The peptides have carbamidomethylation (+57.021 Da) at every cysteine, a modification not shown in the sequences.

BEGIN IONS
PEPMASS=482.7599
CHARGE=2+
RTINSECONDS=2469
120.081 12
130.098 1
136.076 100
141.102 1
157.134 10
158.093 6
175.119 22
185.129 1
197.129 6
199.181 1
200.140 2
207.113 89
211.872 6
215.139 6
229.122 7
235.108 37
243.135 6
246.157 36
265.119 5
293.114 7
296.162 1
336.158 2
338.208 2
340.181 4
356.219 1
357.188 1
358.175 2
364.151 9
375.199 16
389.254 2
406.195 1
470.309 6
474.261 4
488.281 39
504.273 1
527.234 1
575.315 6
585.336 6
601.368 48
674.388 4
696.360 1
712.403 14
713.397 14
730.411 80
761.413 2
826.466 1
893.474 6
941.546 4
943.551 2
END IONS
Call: AYEILEAR (prob. 99%)
Mass error: +2.8 ppm | Bond coverage: 7 of 7 | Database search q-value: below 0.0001 | Source protein: Ribosome maturation factor RimM (rimM, Q57AY3) | Neutral mass: 963.505 Da
Fragment matches:
ion	m/z
y1	175.119
y2	246.157
y3	375.199
y4	488.281
y5	601.368
y6	730.411
y7	893.474
b2	235.108
b3	364.151
y1-NH3	158.093
y3-H2O	357.188
y3-NH3	358.175
y6-H2O	712.403
a2	207.113
a3	336.158
internal EI-CO	215.139
internal EI	243.135
internal YE-CO	265.119
internal YE	293.114
internal EIL-H2O	338.208
internal EIL	356.219
internal YEI	406.195
immonium Y	136.076

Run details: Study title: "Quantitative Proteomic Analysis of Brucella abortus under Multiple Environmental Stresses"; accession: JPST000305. The specimen is from Brucella abortus. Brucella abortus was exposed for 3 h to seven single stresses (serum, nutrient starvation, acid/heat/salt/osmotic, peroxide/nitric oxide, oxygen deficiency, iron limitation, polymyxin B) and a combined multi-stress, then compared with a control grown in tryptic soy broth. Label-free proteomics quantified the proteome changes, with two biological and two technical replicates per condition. Experimental condition: strain: 104-M; material: cells. Digestion was done with trypsin. MS instrument: Q Exactive.